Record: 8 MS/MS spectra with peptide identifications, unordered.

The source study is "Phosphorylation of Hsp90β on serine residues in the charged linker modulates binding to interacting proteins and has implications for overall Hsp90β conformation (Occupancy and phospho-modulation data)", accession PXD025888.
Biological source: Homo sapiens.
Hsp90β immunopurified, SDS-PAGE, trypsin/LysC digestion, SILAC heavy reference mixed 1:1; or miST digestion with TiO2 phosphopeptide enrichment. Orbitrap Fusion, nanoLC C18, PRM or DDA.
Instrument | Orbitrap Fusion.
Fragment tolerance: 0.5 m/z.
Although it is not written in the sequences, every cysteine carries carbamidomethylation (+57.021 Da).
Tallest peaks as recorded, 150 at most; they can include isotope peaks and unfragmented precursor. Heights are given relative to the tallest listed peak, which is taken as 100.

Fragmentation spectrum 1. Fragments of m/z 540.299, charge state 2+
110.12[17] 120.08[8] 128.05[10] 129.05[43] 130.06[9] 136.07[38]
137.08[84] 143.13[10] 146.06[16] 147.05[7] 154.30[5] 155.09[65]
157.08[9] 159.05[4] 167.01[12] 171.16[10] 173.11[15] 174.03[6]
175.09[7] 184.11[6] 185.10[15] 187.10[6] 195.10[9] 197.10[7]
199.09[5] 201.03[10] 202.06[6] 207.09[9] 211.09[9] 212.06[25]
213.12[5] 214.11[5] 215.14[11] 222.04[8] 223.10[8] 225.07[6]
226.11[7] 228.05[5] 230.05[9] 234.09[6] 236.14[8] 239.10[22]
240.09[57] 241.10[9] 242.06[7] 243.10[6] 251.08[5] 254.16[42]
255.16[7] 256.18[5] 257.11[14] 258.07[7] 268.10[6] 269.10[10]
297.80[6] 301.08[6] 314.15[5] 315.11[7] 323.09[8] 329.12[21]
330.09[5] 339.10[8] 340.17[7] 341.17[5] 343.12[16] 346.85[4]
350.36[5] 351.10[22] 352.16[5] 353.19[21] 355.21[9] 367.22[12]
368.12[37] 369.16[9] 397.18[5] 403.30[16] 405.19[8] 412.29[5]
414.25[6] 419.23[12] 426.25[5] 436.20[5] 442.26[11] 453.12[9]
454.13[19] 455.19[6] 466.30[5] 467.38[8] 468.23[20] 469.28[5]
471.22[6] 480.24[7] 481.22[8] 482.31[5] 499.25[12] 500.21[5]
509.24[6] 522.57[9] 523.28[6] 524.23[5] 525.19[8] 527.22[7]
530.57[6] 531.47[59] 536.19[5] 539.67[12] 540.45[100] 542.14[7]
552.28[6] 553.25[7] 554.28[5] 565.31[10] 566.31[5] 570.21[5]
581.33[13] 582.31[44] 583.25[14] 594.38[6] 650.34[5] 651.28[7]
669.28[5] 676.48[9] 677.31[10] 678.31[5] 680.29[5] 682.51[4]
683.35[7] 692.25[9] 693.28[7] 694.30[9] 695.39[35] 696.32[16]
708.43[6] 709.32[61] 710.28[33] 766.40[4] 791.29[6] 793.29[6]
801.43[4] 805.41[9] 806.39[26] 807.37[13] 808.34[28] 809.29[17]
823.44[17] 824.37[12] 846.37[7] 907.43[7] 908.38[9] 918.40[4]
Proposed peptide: QQQLNDVVK[Label:13C(6)15N(2)]
Match confidence: confident, 99%
Not ruled out: none in contention
Peaks accounted for:
y1-H2O	137.08
y1	155.09
y2-H2O	236.14
b2-H2O	239.10
b2-NH3	240.09
y2	254.16
b2	257.11
y3	353.19
b3-H2O	367.22
b3-NH3	368.12
b3-NH3 iso1	369.16
y4	468.23
y4 iso1	469.28
b4-H2O	480.24
b4-NH3	481.22
precursor-H2O++	531.47
y5-NH3	565.31
y5-NH3 iso1	566.31
y5	582.31
y5 iso1	583.25
y6	695.39
y6 iso1	696.32
b6-H2O	709.32
b6-H2O iso1	710.28
y7-H2O	805.41
b7-H2O	808.34
b7-H2O iso1	809.29
y7	823.44
b8-H2O	907.43
b8-NH3	908.38

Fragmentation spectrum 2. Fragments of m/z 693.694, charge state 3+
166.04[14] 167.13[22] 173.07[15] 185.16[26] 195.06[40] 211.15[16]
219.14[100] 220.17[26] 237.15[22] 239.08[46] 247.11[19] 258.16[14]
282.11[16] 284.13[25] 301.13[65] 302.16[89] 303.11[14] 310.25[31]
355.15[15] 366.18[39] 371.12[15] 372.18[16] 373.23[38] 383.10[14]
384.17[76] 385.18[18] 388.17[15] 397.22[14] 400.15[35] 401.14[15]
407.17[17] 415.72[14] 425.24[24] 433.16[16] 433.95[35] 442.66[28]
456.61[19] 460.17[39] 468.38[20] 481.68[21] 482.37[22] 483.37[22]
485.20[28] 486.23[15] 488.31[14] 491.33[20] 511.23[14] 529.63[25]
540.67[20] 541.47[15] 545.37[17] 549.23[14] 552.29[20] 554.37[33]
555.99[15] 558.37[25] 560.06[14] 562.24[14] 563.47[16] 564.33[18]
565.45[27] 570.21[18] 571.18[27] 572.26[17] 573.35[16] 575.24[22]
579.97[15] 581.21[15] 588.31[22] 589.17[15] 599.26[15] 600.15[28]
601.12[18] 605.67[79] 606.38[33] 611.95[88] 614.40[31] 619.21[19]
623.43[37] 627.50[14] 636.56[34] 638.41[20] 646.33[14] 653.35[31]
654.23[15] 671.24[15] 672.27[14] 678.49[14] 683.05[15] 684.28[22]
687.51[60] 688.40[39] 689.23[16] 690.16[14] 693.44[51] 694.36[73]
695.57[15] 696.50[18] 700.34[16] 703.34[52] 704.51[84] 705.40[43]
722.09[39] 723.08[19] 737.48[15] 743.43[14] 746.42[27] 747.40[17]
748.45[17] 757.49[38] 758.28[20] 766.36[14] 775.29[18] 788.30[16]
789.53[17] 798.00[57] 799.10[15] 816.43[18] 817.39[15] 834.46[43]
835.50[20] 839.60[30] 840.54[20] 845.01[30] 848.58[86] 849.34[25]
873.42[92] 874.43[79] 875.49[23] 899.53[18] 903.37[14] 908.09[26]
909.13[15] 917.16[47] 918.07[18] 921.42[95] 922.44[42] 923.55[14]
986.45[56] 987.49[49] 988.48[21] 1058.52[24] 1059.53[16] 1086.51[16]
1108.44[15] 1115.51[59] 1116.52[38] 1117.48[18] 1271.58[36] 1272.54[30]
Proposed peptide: FVHTSVHGVGHSFVQSAFK[Label:13C(6)15N(2)]
Match confidence: confident, 99%
Not ruled out: none in contention
Peaks accounted for:
a2	219.14
b2	247.11
y2-H2O	284.13
y2	302.16
y3-H2O	355.15
b3-H2O	366.18
y3	373.23
b3	384.17
b3 iso1	385.18
b8++	433.16
y4	460.17
b4	485.20
b10++	511.23
y10++	558.37
b11++	579.97
y5	588.31
y17+++	611.95
b12++	623.43
y12++	636.56
b6-H2O	653.35
b6-H2O iso1	654.23
b6	671.24
y6	687.51
b14++	746.42
y15++	798.00
y7-H2O	816.43
y7	834.46
y7 iso1	835.50
y16++	848.58
y17++	917.16
y8	921.42
y8 iso1	922.44
y9	1058.52
y9 iso1	1059.53
y10	1115.51
y10 iso1	1116.52
y12	1271.58
y12 iso1	1272.54

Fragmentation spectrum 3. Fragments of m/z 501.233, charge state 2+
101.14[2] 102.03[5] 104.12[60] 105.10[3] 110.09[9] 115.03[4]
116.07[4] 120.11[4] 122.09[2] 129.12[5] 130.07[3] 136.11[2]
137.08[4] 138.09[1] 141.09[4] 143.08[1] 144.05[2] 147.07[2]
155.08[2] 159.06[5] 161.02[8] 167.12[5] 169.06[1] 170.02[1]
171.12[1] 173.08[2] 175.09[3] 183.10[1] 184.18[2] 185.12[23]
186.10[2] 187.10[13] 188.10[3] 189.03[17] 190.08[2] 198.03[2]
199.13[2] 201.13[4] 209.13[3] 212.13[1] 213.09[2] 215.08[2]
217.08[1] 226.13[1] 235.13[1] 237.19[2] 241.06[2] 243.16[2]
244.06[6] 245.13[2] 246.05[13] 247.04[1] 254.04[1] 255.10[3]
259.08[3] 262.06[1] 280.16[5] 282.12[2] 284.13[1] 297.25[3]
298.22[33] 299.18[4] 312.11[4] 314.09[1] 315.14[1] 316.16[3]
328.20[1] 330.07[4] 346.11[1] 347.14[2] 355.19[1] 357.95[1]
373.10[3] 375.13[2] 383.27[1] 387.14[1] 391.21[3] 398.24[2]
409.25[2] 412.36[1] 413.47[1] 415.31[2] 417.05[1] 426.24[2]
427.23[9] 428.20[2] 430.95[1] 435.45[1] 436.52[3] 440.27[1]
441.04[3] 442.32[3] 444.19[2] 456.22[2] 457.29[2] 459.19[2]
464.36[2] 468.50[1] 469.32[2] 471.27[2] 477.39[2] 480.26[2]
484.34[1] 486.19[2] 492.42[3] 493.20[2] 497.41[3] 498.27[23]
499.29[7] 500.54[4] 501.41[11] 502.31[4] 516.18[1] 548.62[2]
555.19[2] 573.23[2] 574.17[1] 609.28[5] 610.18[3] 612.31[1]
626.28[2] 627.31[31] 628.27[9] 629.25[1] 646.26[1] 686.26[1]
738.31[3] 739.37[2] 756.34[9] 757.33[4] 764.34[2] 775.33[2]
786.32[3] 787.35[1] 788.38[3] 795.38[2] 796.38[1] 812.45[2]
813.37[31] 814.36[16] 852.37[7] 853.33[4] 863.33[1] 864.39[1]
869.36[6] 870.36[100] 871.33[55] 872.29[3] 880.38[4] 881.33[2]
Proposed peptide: MGGEEAEIR[Label:13C(6)15N(4)]
Match confidence: confident, 99%
Not ruled out: none in contention
Peaks accounted for:
a2	161.02
y1-H2O	167.12
y1	185.12
b2	189.03
b3	246.05
y2-H2O	280.16
y2	298.22
b4	375.13
y3-H2O	409.25
y3	427.23
y3 iso1	428.20
y4-H2O	480.26
y4	498.27
y4 iso1	499.29
y5-H2O	609.28
y5	627.31
y5 iso1	628.27
y6-H2O	738.31
y6	756.34
y6 iso1	757.33
y7-H2O	795.38
y7	813.37
y7 iso1	814.36
y8-H2O	852.37
y8	870.36
y8 iso1	871.33

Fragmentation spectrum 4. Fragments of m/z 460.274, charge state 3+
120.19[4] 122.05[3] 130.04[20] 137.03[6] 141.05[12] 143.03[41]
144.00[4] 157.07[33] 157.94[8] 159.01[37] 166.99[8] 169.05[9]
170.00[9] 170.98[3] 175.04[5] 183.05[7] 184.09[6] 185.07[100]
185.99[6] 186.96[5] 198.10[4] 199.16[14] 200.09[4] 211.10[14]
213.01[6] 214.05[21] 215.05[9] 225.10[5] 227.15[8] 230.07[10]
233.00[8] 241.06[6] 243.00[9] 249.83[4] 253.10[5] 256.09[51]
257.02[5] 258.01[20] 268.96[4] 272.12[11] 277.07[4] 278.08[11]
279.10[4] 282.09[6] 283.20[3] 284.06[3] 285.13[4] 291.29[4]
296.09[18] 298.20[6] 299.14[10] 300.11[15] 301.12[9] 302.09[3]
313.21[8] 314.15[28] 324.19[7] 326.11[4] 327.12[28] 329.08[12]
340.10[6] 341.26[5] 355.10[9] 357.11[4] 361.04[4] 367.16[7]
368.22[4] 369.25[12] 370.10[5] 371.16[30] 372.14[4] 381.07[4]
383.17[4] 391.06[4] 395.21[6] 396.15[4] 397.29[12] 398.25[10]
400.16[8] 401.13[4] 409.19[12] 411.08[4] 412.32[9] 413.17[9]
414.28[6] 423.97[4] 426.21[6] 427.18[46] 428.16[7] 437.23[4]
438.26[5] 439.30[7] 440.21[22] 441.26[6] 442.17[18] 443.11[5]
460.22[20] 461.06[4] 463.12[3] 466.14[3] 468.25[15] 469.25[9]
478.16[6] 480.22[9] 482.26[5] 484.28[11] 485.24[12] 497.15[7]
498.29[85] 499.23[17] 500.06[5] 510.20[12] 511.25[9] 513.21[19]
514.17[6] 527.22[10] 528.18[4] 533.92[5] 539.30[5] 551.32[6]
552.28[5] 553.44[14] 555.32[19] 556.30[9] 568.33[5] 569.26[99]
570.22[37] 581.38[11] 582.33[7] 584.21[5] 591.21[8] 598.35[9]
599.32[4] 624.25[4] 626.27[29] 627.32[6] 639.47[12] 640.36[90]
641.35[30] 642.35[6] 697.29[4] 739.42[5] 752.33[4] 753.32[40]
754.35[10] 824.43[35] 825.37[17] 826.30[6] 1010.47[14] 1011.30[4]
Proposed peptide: AALLWALAAALER[Label:13C(6)15N(4)]
Match confidence: confident, 99%
Not ruled out: none in contention
Peaks accounted for:
b2	143.03
imm W	159.01
y1	185.07
y3++	214.05
b3	256.09
y2-H2O	296.09
y2	314.15
b4	369.25
y3-H2O	409.19
y3	427.18
y3 iso1	428.16
y4-H2O	480.22
y4	498.29
y4 iso1	499.23
b5	555.32
b5 iso1	556.30
y5	569.26
y5 iso1	570.22
b6	626.27
b6 iso1	627.32
y6	640.36
y6 iso1	641.35
b7	739.42
y7	753.32
y7 iso1	754.35
y8	824.43
y8 iso1	825.37
y9	1010.47
y9 iso1	1011.30

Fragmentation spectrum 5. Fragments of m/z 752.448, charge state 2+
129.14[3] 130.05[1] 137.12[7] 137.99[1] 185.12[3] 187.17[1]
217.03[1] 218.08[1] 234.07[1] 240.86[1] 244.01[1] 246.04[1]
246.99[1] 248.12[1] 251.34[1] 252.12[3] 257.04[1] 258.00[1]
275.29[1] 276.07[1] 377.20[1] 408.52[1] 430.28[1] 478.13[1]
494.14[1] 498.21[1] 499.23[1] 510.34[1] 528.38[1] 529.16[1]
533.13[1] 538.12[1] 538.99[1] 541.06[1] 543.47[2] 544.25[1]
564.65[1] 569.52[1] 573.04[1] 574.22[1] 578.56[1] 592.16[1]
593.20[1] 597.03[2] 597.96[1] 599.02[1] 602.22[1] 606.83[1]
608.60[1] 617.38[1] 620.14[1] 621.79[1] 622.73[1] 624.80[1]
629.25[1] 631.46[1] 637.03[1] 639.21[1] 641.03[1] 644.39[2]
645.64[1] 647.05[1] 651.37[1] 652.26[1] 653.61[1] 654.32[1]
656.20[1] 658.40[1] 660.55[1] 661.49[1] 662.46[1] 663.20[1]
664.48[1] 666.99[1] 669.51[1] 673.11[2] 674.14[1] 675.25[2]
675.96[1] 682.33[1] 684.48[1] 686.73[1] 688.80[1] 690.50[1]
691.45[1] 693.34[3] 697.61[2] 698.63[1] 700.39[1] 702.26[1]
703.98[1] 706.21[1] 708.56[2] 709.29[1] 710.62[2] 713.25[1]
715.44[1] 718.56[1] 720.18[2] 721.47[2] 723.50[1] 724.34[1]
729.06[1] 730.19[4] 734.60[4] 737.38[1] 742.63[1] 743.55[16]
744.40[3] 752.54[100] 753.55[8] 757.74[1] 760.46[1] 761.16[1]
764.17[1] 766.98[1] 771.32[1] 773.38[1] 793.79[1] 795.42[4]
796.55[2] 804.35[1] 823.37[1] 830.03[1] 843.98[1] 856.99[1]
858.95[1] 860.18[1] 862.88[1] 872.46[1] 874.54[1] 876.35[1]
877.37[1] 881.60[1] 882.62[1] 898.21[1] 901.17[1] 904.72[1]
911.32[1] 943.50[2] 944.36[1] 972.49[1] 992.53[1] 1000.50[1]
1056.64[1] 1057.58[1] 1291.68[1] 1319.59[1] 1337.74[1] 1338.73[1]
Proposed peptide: K[Label:13C(6)15N(2)]GVHLR[Label:13C(6)15N(4)]PVNQTAR[Label:13C(6)15N(4)]
Match confidence: confident, 99%
Not ruled out: none in contention
Peaks accounted for:
y1	185.12
b3-H2O	275.29
b4	430.28
b5	543.47
precursor-H2O++	743.55
y7	795.42
y7 iso1	796.55
y8-H2O	943.50
y8-H2O iso1	944.36
y9-H2O	1056.64
y9-H2O iso1	1057.58

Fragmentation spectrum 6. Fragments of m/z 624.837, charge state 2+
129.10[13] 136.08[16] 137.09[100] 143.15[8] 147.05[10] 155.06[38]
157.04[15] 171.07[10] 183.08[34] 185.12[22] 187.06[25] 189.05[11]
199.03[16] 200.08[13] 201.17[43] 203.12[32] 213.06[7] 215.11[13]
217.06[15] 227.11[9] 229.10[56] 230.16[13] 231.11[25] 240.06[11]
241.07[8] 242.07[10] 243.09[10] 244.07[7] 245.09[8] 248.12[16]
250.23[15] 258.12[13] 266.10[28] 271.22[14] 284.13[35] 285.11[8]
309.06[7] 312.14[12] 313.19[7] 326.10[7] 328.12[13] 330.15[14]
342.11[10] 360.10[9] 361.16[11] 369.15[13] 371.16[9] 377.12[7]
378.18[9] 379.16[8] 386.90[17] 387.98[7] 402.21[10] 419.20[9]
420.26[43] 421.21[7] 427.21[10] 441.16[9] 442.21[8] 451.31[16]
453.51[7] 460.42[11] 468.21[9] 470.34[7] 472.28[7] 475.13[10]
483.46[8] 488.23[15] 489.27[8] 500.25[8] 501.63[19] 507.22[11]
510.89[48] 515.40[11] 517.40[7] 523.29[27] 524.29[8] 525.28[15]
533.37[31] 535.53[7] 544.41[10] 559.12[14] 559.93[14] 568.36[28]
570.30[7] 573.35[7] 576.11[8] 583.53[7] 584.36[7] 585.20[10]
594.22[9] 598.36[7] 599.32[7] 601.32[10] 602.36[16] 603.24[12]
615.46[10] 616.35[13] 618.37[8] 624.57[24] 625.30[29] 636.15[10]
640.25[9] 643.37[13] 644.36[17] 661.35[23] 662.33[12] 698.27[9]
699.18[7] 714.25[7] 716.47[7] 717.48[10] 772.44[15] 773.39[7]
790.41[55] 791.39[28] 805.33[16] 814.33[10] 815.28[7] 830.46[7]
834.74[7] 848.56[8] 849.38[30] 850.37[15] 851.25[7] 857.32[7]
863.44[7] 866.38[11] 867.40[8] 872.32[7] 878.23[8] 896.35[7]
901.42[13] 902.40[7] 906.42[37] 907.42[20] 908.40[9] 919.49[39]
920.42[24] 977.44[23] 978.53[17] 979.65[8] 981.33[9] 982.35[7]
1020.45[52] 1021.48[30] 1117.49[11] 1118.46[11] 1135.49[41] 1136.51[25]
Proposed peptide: LDTEEQLK[Label:13C(6)15N(2)]EK[Label:13C(6)15N(2)]
Match confidence: confident, 99%
Not ruled out: none in contention
Peaks accounted for:
y1-H2O	137.09
y1	155.06
a2	201.17
b2	229.10
y2-H2O	266.10
y2	284.13
b3-H2O	312.14
b3	330.15
y3-H2O	402.21
y3	420.26
y3 iso1	421.21
b4-H2O	441.16
y8++	510.89
y4	533.37
y9++	568.36
b5-H2O	570.30
y5-H2O	643.37
y5-NH3	644.36
y5	661.35
y5 iso1	662.33
b6-H2O	698.27
y6-H2O	772.44
y6	790.41
y6 iso1	791.39
y7-H2O	901.42
y7	919.49
y7 iso1	920.42
y8	1020.45
y8 iso1	1021.48
y9-H2O	1117.49
y9	1135.49
y9 iso1	1136.51

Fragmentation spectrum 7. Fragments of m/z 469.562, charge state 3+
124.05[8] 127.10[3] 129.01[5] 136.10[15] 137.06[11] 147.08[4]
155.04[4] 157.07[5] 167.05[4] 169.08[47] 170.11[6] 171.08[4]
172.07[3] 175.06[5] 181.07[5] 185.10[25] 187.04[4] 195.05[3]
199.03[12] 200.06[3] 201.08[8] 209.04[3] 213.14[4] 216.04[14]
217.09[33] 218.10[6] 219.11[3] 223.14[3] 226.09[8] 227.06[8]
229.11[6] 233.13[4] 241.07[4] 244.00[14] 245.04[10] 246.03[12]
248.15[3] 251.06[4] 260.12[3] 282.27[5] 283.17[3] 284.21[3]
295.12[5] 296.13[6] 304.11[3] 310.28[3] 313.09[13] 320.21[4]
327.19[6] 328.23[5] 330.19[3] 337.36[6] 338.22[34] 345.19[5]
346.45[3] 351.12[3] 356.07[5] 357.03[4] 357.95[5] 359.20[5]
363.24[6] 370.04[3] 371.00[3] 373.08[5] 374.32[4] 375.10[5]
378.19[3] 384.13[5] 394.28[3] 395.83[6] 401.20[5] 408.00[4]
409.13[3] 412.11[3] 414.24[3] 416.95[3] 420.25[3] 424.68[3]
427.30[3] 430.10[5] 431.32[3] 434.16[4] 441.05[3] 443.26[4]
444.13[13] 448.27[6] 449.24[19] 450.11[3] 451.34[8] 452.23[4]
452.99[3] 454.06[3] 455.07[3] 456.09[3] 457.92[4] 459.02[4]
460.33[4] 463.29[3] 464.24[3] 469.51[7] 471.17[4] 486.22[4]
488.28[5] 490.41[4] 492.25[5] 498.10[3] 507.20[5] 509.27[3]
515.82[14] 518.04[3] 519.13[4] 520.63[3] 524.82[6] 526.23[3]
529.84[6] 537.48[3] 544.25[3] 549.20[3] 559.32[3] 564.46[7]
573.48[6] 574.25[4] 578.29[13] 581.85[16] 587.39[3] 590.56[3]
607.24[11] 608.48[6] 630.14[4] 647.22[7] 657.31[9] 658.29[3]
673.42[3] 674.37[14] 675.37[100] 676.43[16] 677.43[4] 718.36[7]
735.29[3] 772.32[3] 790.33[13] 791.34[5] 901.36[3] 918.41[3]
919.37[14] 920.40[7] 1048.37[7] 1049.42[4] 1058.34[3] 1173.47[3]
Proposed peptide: IMNEEDPEK[Label:13C(6)15N(2)]QR[Label:13C(6)15N(4)]
Match confidence: confident, 99%
Not ruled out: none in contention
Peaks accounted for:
y1	185.10
a2	217.09
b2-H2O	227.06
y2	313.09
y5++	338.22
y3	449.24
y3 iso1	450.11
y8-H2O++	515.82
y4	578.29
y9++	581.85
y5-H2O	657.31
y5	675.37
y5 iso1	676.43
y6	790.33
y6 iso1	791.34
y7	919.37
y7 iso1	920.40
y8	1048.37
y8 iso1	1049.42

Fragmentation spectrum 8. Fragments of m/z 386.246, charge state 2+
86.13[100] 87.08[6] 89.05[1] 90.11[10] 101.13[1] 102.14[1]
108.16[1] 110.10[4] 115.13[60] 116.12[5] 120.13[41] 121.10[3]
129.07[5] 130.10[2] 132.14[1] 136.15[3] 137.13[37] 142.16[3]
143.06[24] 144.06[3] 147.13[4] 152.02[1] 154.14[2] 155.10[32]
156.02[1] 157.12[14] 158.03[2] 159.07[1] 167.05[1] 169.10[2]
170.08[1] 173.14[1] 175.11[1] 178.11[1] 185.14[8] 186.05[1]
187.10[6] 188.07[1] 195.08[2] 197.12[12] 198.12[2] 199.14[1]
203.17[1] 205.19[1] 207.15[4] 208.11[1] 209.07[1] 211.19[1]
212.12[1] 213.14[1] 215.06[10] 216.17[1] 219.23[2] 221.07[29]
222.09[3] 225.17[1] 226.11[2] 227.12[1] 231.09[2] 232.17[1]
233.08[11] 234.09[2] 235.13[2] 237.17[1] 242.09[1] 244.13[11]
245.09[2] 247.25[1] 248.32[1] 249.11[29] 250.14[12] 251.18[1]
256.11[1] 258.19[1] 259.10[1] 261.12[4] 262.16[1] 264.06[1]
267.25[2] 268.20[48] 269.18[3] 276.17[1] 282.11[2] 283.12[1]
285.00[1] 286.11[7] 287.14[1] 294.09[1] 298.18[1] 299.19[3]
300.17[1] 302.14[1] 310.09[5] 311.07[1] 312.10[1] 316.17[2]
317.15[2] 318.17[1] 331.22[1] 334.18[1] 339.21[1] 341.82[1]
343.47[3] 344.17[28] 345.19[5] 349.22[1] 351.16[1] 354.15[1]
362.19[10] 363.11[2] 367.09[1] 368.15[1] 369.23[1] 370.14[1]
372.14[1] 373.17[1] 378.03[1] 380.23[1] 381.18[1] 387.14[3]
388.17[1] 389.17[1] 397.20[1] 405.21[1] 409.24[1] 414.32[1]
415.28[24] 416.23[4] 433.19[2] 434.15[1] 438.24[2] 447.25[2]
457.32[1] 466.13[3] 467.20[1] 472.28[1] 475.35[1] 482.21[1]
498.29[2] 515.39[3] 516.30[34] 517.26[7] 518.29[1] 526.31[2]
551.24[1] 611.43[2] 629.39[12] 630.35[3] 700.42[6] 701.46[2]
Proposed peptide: AAITFLK[Label:13C(6)15N(2)]
Match confidence: confident, 99%
Not ruled out: none in contention
Peaks accounted for:
imm L/I	86.13
a2	115.13
imm F	120.13
y1-H2O	137.13
b2	143.06
y1	155.10
y2	268.20
y3	415.28
y3 iso1	416.23
y4	516.30
y4 iso1	517.26
y5	629.39
y5 iso1	630.35
y6	700.42
y6 iso1	701.46